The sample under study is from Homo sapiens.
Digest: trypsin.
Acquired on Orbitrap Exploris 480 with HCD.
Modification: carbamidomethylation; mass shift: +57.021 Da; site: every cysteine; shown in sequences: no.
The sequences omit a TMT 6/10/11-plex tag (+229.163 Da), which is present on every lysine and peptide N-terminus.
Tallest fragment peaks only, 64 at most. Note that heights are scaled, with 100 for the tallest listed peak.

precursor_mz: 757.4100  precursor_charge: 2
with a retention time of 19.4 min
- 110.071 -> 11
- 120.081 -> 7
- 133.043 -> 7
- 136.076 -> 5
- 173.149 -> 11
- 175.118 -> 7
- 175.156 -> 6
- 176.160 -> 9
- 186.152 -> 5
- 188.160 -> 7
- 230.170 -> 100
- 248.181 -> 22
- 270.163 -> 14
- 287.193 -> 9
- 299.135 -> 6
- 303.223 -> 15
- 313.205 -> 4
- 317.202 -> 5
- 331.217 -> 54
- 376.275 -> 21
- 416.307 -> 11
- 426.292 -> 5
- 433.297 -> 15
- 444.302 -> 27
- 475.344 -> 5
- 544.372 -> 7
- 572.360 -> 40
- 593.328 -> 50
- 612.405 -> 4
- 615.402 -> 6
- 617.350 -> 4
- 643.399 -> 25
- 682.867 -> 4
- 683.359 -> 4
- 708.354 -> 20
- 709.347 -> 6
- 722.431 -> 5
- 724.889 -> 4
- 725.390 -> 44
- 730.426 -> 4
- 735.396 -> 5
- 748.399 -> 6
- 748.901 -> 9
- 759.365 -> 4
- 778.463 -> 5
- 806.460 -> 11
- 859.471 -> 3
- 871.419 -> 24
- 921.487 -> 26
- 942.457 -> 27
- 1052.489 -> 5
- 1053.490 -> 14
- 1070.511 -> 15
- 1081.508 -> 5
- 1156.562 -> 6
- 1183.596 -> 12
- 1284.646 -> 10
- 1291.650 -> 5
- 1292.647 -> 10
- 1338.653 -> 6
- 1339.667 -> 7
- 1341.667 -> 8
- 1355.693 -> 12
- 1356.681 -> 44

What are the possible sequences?
TIQAYDCGK 99%

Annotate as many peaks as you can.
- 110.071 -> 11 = unknown
- 120.081 -> 7 = unknown
- 133.043 -> 7 = C(cam) immonium
- 136.076 -> 5 = Y immonium
- 173.149 -> 11 = unknown
- 175.118 -> 7 = unknown
- 175.156 -> 6 = unknown
- 176.160 -> 9 = unknown
- 186.152 -> 5 = unknown
- 188.160 -> 7 = unknown
- 230.170 -> 100 = tag ion
- 248.181 -> 22 = unknown
- 270.163 -> 14 = unknown
- 287.193 -> 9 = unknown
- 299.135 -> 6 = unknown
- 303.223 -> 15 = a1
- 313.205 -> 4 = unknown
- 317.202 -> 5 = unknown
- 331.217 -> 54 = b1
- 376.275 -> 21 = y1
- 416.307 -> 11 = a2
- 426.292 -> 5 = b2-H2O
- 433.297 -> 15 = y2
- 444.302 -> 27 = b2
- 475.344 -> 5 = unknown
- 544.372 -> 7 = unknown
- 572.360 -> 40 = b3
- 593.328 -> 50 = y3
- 612.405 -> 4 = unknown
- 615.402 -> 6 = a4
- 617.350 -> 4 = unknown
- 643.399 -> 25 = b4
- 682.867 -> 4 = unknown
- 683.359 -> 4 = unknown
- 708.354 -> 20 = y4
- 709.347 -> 6 = unknown
- 722.431 -> 5 = unknown
- 724.889 -> 4 = unknown
- 725.390 -> 44 = unknown
- 730.426 -> 4 = unknown
- 735.396 -> 5 = unknown
- 748.399 -> 6 = precursor-H2O++
- 748.901 -> 9 = precursor-NH3++
- 759.365 -> 4 = unknown
- 778.463 -> 5 = a5
- 806.460 -> 11 = b5
- 859.471 -> 3 = unknown
- 871.419 -> 24 = y5
- 921.487 -> 26 = b6
- 942.457 -> 27 = y6
- 1052.489 -> 5 = unknown
- 1053.490 -> 14 = y7-NH3
- 1070.511 -> 15 = y7
- 1081.508 -> 5 = b7
- 1156.562 -> 6 = unknown
- 1183.596 -> 12 = y8
- 1284.646 -> 10 = unknown
- 1291.650 -> 5 = unknown
- 1292.647 -> 10 = unknown
- 1338.653 -> 6 = unknown
- 1339.667 -> 7 = unknown
- 1341.667 -> 8 = unknown
- 1355.693 -> 12 = unknown
- 1356.681 -> 44 = unknown

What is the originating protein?
Calsyntenin-1 (CLSTN1, O94985), residues 127 to 135.